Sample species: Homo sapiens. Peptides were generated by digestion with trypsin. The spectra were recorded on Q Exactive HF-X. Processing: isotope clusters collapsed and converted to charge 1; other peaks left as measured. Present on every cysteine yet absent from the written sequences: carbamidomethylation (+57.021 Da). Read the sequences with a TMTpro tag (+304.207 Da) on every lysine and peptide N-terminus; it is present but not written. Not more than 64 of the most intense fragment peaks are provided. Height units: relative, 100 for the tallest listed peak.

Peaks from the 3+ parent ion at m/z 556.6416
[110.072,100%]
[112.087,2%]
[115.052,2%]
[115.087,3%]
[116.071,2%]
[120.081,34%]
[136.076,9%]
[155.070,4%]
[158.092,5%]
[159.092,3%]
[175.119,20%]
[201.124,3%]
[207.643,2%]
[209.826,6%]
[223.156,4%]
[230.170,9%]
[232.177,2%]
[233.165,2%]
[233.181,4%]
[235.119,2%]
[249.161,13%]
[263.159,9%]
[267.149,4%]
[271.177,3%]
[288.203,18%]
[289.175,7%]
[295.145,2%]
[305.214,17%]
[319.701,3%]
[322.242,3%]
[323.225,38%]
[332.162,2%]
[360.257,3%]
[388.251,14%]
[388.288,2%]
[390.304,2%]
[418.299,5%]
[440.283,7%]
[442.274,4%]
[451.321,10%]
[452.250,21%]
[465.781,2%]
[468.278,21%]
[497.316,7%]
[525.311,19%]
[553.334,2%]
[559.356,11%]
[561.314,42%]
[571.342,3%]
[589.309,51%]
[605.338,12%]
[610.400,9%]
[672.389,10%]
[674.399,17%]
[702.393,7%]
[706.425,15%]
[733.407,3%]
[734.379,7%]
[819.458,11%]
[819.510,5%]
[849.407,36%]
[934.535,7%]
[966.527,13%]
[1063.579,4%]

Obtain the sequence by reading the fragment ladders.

The neutral mass of the precursor (m/z 556.6416, 3+) is 1666.903 Da.

y series (read from the C-terminus; start 19.018, water plus a proton):
y1 175.119: +156.101 = R
y2 288.203: +113.084 = L/I
y? 559.356: +271.153 = residues left unassigned
y? 706.425: +147.069 = F
y? 819.510: +113.085 = L/I
y? 934.535: +115.025 = D
y? 1063.579: +129.044 = E
The last y ion falls 604.33 short of MH+, which corresponds to a gap that fits H + Y, or N + W, after taking off the terminal +304.21 (order open)

For the b series, read from the N-terminus and start from a proton (1.007):
b1 468.278: +467.271 = Y with the terminal +304.21
b2 605.338: +137.060 = H
b3 734.379: +129.041 = E
b4 849.407: +115.028 = D

From these steps alone: YHEDLF(271.153 Da)LR. L stands for leucine or isoleucine, which have the same mass.

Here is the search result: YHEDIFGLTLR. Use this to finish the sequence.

GLT weighs 271.153, for the gap of 271.153.
The peptide's calculated mass is 1666.900 Da.

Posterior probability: 0.99
Peak identities:
110.072 imm(H)
849.407 b4
120.081 imm(F)
468.278 b1
175.119 y1
288.203 y2
305.214 intact tag
706.425 y6
605.338 b2
559.356 y5
136.076 imm(Y)
440.283 a1
734.379 b3
934.535 y8
819.510 y7
158.092 y1-NH3
1063.579 y9
271.177 y2-NH3
112.087 imm(R-NH3)